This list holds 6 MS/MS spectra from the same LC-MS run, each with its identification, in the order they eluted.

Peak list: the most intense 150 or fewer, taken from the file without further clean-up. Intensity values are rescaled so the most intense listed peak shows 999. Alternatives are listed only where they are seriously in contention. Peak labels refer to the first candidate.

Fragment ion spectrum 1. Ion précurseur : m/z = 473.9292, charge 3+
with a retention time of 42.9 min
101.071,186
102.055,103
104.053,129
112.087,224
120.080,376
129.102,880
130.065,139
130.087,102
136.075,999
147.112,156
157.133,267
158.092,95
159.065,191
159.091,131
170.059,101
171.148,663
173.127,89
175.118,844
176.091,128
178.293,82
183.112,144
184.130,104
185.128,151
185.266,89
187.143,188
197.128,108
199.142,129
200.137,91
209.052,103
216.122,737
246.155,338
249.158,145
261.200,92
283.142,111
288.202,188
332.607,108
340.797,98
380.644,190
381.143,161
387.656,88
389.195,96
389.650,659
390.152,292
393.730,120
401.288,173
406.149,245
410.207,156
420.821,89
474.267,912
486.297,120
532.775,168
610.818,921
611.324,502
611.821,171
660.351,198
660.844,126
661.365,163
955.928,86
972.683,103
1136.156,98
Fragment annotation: y1+ +R 175.118, y2+ +I 288.202, y3+ +L 401.288, y6++ +RND 393.730, y8++ +YD 532.775, y10++ +GV 610.818, y11++ +V 660.351, b2+ +VV 199.142, y1-NH3+ 158.092, a2+ 171.148, immonium R-NH3 112.087, immonium Y 136.075, y10++ iso1 611.324, y10++ iso2 611.821
Top hit: VVGVYDRNDLIR via the M+1 peak
Chance of being right: 99%
Other possibilities: none
Chemical formula: C62H103N19O19
Monoisotopic mass: 1417.7678 Da
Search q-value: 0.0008
Organism: Nitrospira moscoviensis

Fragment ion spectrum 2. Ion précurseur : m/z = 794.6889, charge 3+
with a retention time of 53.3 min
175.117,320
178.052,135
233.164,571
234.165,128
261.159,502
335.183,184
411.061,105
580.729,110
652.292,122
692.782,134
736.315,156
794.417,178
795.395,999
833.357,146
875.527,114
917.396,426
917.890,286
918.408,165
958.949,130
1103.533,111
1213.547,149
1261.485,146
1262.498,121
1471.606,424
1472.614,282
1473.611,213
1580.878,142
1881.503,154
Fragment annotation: y1+ +R 175.117, y9+ 1261.485, y11+ +PL 1471.606, y11++ 736.315, y13++ +GH 833.357, y15++ +PA 917.396, b2+ +FL 261.159, a2+ 233.164, a2+ iso1 234.165, y15++ iso1 917.890, y9+ iso1 1262.498, y11+ iso1 1472.614, y11+ iso2 1473.611
Top hit: FLATDPAGHPLHEC(+57.02)EWETDR via the M+1 peak
Chance of being right: 90%
Other possibilities: none
Chemical formula: C104H149N29O34S
Monoisotopic mass: 2380.0542 Da
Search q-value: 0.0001
Organism: Nitrospira moscoviensis

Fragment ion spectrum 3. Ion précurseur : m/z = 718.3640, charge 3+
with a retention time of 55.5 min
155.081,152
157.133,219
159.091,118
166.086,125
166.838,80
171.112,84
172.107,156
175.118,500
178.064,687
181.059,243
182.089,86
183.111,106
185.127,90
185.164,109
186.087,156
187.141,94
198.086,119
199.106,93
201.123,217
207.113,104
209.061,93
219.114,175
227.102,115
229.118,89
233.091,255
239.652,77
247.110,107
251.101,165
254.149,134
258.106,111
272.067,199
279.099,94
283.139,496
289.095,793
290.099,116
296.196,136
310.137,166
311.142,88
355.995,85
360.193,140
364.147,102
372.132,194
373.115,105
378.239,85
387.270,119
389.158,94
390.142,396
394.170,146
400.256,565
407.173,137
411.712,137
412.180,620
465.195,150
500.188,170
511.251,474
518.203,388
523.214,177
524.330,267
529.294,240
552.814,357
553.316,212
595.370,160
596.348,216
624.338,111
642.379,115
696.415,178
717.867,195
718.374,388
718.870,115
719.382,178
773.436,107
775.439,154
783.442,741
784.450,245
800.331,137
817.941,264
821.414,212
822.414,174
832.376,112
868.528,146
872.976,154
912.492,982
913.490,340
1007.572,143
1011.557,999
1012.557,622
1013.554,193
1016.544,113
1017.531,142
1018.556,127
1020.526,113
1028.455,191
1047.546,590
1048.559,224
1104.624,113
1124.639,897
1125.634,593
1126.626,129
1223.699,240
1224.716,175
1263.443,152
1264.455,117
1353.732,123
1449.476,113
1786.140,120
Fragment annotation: y1+ +R 175.118, y3+ +IV 387.270, y4+ +H 524.330, y5+ +A 595.370, y6+ +T 696.415, y7+ +S 783.442, y8+ +E 912.492, y9+ +V 1011.557, y10+ +I 1124.639, y11+ +V 1223.699, y15++ 817.941, b2+ +C(+57.02)Q 289.095, b3+ +T 390.142, b4+ +Q 518.203, b7+ +PGQ 800.331, b9+ +EV 1028.455, y16-H2O++ 872.976, b2-NH3+ 272.067, b3-H2O+ 372.132, b3-NH3+ 373.115, b4-H2O+ 500.188, int. PG 155.081, int. GQ 186.087, int. EV-CO 201.123, int. EV 229.118, int. QE 258.106, int. QPG 283.139, int. PGQE 412.180, int. PGQEV 511.251, int. PGQEVI 624.338, b2+ iso1 290.099, y7+ iso1 784.450, y8+ iso1 913.490, y9+ iso1 1012.557, y9+ iso2 1013.554, y10+ iso1 1125.634
Top hit: C(+57.02)QTQPGQEVIVESTAHIVR via the M+1 peak
Chance of being right: 99%
Other possibilities: none
Chemical formula: C90H150N28O31S
Monoisotopic mass: 2151.0743 Da
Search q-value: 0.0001
Organism: Nitrospira moscoviensis

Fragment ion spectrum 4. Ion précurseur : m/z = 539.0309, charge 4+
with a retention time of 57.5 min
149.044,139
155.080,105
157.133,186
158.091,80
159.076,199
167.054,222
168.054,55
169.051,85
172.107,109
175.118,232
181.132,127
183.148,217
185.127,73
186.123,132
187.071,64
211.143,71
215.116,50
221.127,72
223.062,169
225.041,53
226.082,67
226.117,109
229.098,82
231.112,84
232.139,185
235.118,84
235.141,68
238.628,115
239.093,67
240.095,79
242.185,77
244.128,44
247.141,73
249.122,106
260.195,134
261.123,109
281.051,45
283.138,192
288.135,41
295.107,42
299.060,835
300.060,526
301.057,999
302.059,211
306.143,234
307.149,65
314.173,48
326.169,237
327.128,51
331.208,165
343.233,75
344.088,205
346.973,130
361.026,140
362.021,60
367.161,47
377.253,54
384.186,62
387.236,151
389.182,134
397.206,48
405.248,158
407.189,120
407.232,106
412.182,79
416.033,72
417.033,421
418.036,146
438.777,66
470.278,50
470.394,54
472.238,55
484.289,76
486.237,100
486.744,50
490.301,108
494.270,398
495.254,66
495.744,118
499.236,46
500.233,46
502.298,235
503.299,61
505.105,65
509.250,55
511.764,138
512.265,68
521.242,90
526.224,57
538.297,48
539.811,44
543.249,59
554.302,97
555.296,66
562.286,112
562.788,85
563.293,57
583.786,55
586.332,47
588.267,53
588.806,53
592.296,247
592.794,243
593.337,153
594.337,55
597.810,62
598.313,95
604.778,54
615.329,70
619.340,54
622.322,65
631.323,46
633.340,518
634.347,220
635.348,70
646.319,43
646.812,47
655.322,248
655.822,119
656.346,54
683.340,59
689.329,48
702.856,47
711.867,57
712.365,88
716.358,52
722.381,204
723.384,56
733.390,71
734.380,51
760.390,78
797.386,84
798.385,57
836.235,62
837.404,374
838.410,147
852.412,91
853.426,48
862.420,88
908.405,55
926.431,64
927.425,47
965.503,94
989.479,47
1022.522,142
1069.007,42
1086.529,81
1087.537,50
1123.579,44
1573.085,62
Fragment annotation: y1+ +R 175.118, y2+ +G 232.139, y3+ +V 331.208, y4+ +Y 494.270, y5+ +V 593.337, y6+ +E 722.381, y7+ +D 837.404, y8+ +K 965.503, y9+ +G 1022.522, y9++ 511.764, y10+ +T 1123.579, y10++ 562.286, y11++ +A 597.810, y12++ +D 655.322, y13++ +L 711.867, y14++ +P 760.390, b2+ +KL 242.185, b3+ +Y 405.248, b4+ +P 502.298, b5+ +M 633.340, y1-NH3+ 158.091, y2-NH3+ 215.116, y11-H2O++ 588.806, y12-H2O++ 646.319, y12-NH3++ 646.812, y13-H2O++ 702.856, b3-H2O+ 387.236, b4-H2O+ 484.289, b5-H2O+ 615.329, a3+ 377.253, int. PLD 326.169, int. PLDA 397.206, int. KDEV 472.238, b4+ iso1 503.299, y9++ iso1 512.265, y10++ iso1 562.788, y10++ iso2 563.293, y5+ iso1 594.337, y11++ iso1 598.313, b5+ iso1 634.347, b5+ iso2 635.348, y12++ iso1 655.822, y13++ iso1 712.365, y6+ iso1 723.384, y7+ iso1 838.410
Top hit: KLYPMPLDATGKDEVYVGR via the M+1 peak
Chance of being right: 99%
Other possibilities: none
Chemical formula: C97H154N24O29S
Monoisotopic mass: 2151.1034 Da
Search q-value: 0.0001
Organism: Nitrospira moscoviensis

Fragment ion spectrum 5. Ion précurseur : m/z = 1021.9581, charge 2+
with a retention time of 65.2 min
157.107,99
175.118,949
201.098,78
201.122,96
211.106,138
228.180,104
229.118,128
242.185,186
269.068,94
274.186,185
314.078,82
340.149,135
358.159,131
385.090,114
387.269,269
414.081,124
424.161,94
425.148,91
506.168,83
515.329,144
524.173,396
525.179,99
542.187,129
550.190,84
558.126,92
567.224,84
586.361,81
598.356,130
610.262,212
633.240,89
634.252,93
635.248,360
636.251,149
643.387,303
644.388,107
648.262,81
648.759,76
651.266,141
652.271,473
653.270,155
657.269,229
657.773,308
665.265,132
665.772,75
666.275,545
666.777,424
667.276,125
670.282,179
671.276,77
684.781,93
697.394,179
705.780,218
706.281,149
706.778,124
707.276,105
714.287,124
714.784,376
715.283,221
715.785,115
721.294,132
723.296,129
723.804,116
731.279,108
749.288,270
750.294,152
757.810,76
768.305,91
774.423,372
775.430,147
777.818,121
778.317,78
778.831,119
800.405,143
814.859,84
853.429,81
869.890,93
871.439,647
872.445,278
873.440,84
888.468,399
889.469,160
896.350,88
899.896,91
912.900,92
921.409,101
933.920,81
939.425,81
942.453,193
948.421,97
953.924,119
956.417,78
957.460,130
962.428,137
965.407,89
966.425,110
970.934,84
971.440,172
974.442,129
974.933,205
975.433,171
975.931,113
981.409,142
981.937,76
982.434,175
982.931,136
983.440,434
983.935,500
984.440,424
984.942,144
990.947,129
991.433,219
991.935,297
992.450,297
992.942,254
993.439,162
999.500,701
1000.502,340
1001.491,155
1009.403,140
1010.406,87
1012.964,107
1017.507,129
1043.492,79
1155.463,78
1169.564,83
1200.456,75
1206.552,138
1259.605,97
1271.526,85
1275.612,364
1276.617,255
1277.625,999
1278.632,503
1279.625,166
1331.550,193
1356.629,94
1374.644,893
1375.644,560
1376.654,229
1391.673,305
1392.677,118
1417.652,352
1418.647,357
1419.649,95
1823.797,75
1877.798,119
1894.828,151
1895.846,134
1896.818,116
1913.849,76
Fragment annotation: y1+ +R 175.118, y2+ +V 274.186, y3+ +L 387.269, y4+ +Q 515.329, y5+ +A 586.361, y6+ +G 643.387, y7+ +M 774.423, y8+ +N 888.468, y9+ +E 1017.507, y11+ +PY 1277.625, y12+ +N 1391.673, y16+ 1913.849, b2+ +EV 229.118, b9+ 1155.463, b10++ +N 635.248, y1-H2O+ 157.107, y8-NH3+ 871.439, y9-H2O+ 999.500, y11-H2O+ 1259.605, y12-NH3+ 1374.644, y16-NH3+ 1896.818, y16-H2O++ 948.421, b2-H2O+ 211.106, a2+ 201.122, precursor-H2O++ 1012.964, y6+ iso1 644.388, y7+ iso1 775.430, y8-NH3+ iso1 872.445, y8+ iso1 889.469, y9-H2O+ iso1 1000.502, y11+ iso1 1278.632, y11+ iso2 1279.625, y12-NH3+ iso1 1375.644, y12-NH3+ iso2 1376.654, y12+ iso1 1392.677
Top hit: EVELKNPYENMGAQLVR plus an iron(III) ion in place of three protons (+52.911 Da), site not determined
Chance of being right: 90%
Other possibilities: none
Organism: Nitrospira moscoviensis

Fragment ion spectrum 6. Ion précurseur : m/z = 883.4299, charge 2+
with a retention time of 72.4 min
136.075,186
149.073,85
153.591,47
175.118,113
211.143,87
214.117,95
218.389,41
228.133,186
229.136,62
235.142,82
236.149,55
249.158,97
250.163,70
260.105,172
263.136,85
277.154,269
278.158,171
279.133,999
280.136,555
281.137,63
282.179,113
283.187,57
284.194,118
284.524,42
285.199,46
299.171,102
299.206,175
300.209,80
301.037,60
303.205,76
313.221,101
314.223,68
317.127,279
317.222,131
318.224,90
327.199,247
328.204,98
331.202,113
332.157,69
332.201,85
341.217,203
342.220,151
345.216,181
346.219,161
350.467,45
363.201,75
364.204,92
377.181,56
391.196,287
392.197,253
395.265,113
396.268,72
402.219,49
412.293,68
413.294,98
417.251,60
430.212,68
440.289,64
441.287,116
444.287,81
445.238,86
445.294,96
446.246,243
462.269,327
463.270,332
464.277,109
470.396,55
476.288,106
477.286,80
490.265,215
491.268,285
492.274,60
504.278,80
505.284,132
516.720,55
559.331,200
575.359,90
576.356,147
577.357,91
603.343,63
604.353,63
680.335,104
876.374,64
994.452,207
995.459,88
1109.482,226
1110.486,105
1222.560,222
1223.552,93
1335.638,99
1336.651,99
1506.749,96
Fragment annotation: y1+ +R 175.118, y5+ 680.335, y8+ +NAE 994.452, y9+ +D 1109.482, y10+ +L 1222.560, y11+ +L 1335.638, b2+ +MQ 260.105, b3+ +G 317.127, b4+ +L 430.212, y8+ iso1 995.459, y9+ iso1 1110.486, y10+ iso1 1223.552, y11+ iso1 1336.651
Top hit: MQGLLLDNAEFQTER via the M+1 peak
Chance of being right: 99%
Other possibilities: none
Chemical formula: C75H121N21O26S
Monoisotopic mass: 1763.8512 Da
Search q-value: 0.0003
Organism: Nitrospira moscoviensis

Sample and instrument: The analysed material came from Nitrospira moscoviensis. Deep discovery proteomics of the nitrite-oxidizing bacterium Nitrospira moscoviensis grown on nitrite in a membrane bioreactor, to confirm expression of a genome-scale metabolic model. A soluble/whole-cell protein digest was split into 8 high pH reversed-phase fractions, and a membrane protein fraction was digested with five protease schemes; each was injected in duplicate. Sample details: run type: fraction series; strain: M-1; genome: NZ_CP011801.1; material: cells; medium: NOB mineral salts medium with nitrite; setting: membrane bioreactor, steady state; extract: soluble protein fraction, high pH reversed-phase fractionated; fraction: high pH fraction 4. Peptides were generated by digestion with trypsin. The experiment used Q Exactive as its mass spectrometer.